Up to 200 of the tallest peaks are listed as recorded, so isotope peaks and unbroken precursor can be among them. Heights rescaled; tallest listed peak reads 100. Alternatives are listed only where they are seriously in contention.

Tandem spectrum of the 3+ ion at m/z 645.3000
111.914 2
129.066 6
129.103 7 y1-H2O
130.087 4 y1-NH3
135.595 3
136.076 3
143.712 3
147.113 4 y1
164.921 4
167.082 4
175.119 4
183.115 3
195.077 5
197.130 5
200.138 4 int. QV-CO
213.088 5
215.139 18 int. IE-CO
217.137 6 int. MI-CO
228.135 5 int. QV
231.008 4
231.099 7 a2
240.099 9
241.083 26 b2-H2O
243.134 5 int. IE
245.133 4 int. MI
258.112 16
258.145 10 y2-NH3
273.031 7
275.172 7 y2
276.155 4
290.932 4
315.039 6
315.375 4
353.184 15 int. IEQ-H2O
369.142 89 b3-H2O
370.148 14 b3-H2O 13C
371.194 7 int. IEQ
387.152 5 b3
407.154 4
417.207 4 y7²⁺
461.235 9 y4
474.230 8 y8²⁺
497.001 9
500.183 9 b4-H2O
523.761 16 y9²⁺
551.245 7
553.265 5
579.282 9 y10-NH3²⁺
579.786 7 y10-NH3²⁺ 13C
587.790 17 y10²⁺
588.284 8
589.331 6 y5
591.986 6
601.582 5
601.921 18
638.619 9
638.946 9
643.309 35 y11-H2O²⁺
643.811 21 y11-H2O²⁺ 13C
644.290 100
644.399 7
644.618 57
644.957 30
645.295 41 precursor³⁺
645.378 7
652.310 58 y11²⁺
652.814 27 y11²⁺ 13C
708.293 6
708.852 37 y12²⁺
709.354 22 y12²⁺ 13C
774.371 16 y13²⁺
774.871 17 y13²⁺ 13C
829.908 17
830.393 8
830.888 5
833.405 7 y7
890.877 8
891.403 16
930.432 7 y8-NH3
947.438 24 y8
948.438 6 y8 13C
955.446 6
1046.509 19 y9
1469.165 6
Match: EEQMIEQVNDEKGEQK, confident
Modifications: none; Molecular formula: C78H128N22O33S; Calculated mass: 1932.8735 Da; Mass error: +2.4 ppm; Order not shown by the fragments: E1-Q3, D10-E11, G13-E14

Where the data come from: The sample derives from Homo sapiens. Fragmentation method: HCD.